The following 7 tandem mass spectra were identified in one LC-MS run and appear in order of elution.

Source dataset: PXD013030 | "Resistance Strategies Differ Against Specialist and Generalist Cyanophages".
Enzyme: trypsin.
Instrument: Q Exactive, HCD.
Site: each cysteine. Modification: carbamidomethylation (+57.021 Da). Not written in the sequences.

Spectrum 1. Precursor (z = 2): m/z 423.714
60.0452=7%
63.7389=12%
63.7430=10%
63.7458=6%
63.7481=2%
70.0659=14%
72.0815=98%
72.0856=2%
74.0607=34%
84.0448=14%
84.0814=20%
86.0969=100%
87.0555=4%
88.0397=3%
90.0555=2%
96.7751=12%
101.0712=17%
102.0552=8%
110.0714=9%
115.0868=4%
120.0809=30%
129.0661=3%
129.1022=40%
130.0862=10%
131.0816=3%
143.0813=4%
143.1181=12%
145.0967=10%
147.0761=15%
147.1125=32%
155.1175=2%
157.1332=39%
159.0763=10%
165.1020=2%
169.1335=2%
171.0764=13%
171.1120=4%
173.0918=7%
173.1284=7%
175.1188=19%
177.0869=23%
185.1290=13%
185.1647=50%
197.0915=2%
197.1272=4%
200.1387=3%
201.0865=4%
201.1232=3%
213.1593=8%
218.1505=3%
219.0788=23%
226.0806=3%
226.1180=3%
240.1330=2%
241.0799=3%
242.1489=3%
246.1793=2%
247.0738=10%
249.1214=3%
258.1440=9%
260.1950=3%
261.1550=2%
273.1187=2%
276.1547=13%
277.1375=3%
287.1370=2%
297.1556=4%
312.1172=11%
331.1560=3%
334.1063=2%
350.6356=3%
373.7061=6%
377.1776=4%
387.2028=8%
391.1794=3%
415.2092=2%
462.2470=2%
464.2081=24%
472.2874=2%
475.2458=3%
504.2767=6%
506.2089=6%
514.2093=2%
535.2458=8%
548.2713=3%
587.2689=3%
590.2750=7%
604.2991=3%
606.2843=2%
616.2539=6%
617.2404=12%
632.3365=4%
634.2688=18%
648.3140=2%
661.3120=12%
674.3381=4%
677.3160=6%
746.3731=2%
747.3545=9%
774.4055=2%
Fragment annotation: 72.0815 [immonium V] | 84.0448 [immonium E-H2O] | 84.0814 [immonium K-NH3] | 86.0969 [immonium L/I] | 88.0397 [immonium D] | 101.0712 [immonium Q] | 102.0552 [immonium E] | 129.1022 [y1-H2O] | 130.0862 [y1-NH3] | 147.1125 [y1] | 185.1647 [a2] | 213.1593 [b2] | 258.1440 [y2-H2O] | 276.1547 [y2] | 391.1794 [y3] | 506.2089 [y4] | 616.2539 [y5-H2O] | 617.2404 [y5-NH3] | 634.2688 [y5] | 747.3545 [y6]
Possible sequences: {"VLQDDEK": "firm"}
Formula: C35H59N9O15

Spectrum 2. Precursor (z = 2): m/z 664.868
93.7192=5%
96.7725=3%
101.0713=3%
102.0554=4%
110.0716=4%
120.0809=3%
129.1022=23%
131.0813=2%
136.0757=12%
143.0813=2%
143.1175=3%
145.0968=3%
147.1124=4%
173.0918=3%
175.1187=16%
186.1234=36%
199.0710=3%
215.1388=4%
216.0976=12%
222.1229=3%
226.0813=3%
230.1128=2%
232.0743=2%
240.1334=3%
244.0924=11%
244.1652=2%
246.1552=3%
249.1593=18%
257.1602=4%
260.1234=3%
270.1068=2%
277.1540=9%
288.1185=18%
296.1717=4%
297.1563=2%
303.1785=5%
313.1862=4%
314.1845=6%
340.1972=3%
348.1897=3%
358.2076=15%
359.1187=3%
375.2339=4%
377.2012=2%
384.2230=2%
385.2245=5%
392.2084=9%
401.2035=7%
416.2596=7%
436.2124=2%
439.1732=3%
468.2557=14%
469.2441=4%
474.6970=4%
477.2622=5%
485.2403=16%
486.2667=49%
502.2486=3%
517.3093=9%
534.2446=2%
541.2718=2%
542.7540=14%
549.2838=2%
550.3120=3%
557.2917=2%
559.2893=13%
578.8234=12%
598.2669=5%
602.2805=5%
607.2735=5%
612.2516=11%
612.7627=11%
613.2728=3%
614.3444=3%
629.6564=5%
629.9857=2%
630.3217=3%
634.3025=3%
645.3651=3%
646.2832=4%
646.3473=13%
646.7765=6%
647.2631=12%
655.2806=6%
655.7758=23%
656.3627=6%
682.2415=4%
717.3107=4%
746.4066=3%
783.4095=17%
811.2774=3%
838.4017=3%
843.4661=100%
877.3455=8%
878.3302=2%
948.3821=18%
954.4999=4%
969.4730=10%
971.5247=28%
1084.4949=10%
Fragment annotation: 101.0713 [immonium Q] | 145.0968 [a2] | 173.0918 [b2] | 175.1187 [y1] | 230.1128 [b3] | 246.1552 [y2] | 257.1602 [internal AGK] | 260.1234 [internal TSA] | 313.1862 [internal AAAV] | 314.1845 [y7-H2O++] | 340.1972 [b4-H2O] | 358.2076 [b4] | 377.2012 [b8-H2O++] | 416.2596 [y4] | 468.2557 [b5-H2O] | 469.2441 [b5-NH3] | 477.2622 [y10-H2O++] | 486.2667 [b5] | 550.3120 [y11++] | 578.8234 [y12++] | 614.3444 [y13++] | 645.3651 [y7] | 746.4066 [y8] | 843.4661 [y9] | 954.4999 [y10-NH3] | 971.5247 [y10]
Possible sequences: {"TAGKQPTSAAAVAR": "firm"}
Formula: C55H97N19O19

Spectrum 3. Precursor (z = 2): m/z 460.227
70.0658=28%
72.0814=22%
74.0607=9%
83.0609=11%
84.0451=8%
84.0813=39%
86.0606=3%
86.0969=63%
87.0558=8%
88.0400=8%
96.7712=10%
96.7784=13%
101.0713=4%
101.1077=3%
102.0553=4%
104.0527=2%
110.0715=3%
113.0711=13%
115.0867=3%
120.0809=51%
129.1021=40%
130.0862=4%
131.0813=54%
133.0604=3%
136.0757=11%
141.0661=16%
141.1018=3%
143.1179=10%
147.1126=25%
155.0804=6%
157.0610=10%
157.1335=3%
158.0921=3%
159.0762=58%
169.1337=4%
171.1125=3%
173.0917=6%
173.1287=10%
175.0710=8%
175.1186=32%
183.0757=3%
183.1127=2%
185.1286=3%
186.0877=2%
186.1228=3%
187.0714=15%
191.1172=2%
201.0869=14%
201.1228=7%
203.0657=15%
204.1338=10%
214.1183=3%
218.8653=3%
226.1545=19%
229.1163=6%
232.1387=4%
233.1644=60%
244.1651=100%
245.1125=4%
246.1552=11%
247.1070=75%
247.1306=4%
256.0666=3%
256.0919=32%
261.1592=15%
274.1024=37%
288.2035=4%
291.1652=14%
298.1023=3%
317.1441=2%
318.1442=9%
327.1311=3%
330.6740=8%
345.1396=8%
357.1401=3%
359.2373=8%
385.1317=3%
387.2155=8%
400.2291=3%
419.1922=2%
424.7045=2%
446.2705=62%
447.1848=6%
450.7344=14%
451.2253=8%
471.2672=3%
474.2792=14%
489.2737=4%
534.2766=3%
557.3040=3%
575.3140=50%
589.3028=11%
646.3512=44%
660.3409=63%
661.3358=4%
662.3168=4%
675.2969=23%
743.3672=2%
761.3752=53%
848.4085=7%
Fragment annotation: 84.0451 [immonium E-H2O] | 86.0969 [immonium L/I] | 88.0400 [immonium D] | 102.0553 [immonium E] | 131.0813 [a2] | 141.0661 [b2-H2O] | 158.0921 [y1-NH3] | 159.0762 [b2] | 175.1186 [y1] | 246.1552 [y2] | 256.0919 [b3-H2O] | 274.1024 [b3] | 317.1441 [a4] | 327.1311 [b4-H2O] | 345.1396 [b4] | 359.2373 [y3] | 424.7045 [y8++] | 446.2705 [y4] | 451.2253 [parent-H2O++] | 557.3040 [y5-H2O] | 575.3140 [y5] | 646.3512 [y6] | 743.3672 [y7-H2O] | 761.3752 [y7] | 848.4085 [y8]
Possible sequences: {"ASDAESLAR": "firm"}
Formula: C36H62N12O16

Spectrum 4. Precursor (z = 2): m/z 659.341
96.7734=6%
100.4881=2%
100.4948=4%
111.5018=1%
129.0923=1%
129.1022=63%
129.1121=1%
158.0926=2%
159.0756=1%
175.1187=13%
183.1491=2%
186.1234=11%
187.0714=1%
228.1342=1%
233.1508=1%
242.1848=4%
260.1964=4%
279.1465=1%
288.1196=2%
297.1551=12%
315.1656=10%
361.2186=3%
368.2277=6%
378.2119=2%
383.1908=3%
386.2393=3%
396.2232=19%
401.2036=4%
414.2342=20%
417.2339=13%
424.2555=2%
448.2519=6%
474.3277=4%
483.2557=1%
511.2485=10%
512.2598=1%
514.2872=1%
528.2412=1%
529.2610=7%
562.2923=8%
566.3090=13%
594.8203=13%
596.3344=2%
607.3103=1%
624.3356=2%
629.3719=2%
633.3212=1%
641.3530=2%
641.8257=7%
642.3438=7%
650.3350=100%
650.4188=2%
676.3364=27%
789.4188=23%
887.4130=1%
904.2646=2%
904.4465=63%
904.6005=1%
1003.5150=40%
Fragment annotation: 129.1121 [immonium R] | 158.0926 [y1-NH3] | 159.0756 [a2] | 175.1187 [y1] | 186.1234 [internal GK] | 187.0714 [b2] | 228.1342 [internal LN] | 297.1551 [b3-H2O] | 315.1656 [b3] | 361.2186 [y3] | 386.2393 [a4] | 396.2232 [b4-H2O] | 414.2342 [b4] | 448.2519 [y4] | 511.2485 [b5-H2O] | 529.2610 [b5] | 562.2923 [y5] | 566.3090 [y10++] | 594.8203 [y11++] | 624.3356 [b6-H2O] | 642.3438 [b6] | 650.3350 [parent-H2O++] | 676.3364 [y6] | 789.4188 [y7] | 887.4130 [y8-NH3] | 904.4465 [y8] | 1003.5150 [y9]
Possible sequences: {"EGKVDLNNSSVR": "firm"}
Formula: C53H92N18O21

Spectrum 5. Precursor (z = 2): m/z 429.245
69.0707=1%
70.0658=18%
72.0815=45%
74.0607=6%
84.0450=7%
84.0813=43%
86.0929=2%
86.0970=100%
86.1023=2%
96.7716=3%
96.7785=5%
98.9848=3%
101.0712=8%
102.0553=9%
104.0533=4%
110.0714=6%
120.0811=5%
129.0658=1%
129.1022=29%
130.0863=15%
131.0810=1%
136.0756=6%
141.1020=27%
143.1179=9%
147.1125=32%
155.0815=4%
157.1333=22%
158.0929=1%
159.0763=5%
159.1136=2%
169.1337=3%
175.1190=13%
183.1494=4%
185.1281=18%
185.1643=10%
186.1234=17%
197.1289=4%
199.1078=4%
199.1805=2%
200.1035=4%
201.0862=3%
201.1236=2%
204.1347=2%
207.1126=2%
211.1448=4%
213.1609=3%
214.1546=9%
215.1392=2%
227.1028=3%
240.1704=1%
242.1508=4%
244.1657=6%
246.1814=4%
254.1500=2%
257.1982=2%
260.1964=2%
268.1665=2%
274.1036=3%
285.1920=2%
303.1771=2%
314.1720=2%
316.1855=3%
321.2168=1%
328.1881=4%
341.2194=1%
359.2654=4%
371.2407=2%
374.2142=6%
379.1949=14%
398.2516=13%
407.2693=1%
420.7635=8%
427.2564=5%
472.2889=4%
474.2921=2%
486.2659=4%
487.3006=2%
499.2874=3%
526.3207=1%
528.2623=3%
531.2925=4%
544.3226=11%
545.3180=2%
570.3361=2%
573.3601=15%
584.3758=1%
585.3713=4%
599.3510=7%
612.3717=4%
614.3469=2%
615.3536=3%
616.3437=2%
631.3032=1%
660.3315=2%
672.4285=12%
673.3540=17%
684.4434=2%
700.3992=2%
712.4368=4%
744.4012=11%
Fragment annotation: 84.0450 [immonium E-H2O] | 86.0970 [immonium L/I] | 101.0712 [immonium Q] | 102.0553 [immonium E] | 157.1333 [a2] | 158.0929 [y1-NH3] | 175.1190 [y1] | 185.1281 [b2] | 214.1546 [a3] | 242.1508 [b3] | 303.1771 [y2] | 314.1720 [internal EIA] | 374.2142 [y3] | 487.3006 [y4] | 616.3437 [y5] | 673.3540 [y6] | 744.4012 [y7]
Possible sequences: {"LAGEIAQR": "firm"}
Formula: C36H64N12O12

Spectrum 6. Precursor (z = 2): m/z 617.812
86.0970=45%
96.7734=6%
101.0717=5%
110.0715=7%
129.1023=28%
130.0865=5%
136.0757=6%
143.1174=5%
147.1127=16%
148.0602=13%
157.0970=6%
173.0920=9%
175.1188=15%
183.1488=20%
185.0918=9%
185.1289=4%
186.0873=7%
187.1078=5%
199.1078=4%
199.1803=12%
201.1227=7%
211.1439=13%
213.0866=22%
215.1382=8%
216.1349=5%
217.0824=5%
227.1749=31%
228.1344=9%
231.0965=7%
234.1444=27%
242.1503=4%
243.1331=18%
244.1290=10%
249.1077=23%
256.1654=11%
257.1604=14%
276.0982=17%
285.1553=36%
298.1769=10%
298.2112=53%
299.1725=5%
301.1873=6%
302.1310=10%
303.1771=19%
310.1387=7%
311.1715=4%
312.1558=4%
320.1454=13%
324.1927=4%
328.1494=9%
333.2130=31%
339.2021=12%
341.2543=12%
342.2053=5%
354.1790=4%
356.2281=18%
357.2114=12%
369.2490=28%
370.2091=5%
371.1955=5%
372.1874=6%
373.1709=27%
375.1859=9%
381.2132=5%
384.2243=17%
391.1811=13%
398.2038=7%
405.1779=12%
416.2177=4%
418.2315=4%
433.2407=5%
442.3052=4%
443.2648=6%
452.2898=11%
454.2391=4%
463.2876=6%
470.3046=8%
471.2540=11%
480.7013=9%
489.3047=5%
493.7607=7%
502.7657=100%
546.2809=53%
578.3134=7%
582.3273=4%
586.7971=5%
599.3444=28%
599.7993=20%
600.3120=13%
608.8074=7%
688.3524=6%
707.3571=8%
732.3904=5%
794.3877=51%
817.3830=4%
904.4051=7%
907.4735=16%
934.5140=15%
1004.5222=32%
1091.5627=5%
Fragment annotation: 86.0970 [immonium L/I] | 129.1023 [y1-H2O] | 130.0865 [y1-NH3] | 147.1127 [y1] | 213.0866 [b2-H2O] | 231.0965 [b2] | 298.1769 [internal SPI] | 310.1387 [b3-H2O] | 328.1494 [b3] | 354.1790 [y6++] | 454.2391 [y8++] | 463.2876 [y4] | 493.7607 [y9-H2O++] | 502.7657 [y9++] | 546.2809 [y10++] | 578.3134 [y5] | 608.8074 [parent-H2O++] | 707.3571 [y6] | 794.3877 [y7] | 907.4735 [y8] | 1004.5222 [y9] | 1091.5627 [y10]
Possible sequences: {"[+42.0106]-TSPISEDTSKK": "firm"}
Formula: C51H87N13O22

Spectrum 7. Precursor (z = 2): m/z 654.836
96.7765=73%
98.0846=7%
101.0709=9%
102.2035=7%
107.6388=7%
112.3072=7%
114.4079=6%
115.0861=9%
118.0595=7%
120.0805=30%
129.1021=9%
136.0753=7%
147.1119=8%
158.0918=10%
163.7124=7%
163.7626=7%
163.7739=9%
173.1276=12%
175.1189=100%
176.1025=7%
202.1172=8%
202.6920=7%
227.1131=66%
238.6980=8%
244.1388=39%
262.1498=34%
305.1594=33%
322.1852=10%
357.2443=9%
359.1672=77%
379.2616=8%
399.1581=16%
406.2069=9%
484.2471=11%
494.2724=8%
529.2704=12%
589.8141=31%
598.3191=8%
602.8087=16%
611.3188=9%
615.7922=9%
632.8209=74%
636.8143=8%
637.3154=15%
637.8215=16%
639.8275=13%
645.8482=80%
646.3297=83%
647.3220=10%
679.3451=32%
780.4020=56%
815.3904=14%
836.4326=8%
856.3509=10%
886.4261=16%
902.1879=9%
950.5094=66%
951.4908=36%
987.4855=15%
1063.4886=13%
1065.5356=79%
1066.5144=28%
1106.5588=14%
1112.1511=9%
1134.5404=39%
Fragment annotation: 101.0709 [immonium Q] | 120.0805 [immonium F] | 158.0918 [y1-NH3] | 175.1189 [y1] | 227.1131 [b2-NH3] | 244.1388 [b2] | 305.1594 [y2-NH3] | 322.1852 [y2] | 359.1672 [b3] | 399.1581 [b4-NH3] | 406.2069 [y3-NH3] | 494.2724 [y4] | 529.2704 [b5] | 602.8087 [y11-NH3++] | 611.3188 [y11++] | 646.3297 [parent-NH3++] | 679.3451 [y6] | 780.4020 [y7] | 815.3904 [b8] | 886.4261 [b9] | 950.5094 [y9] | 987.4855 [b10] | 1065.5356 [y10] | 1106.5588 [a11] | 1134.5404 [b11]
Possible sequences: {"SRDGLTGQATFR": "firm"}
Formula: C54H89N19O19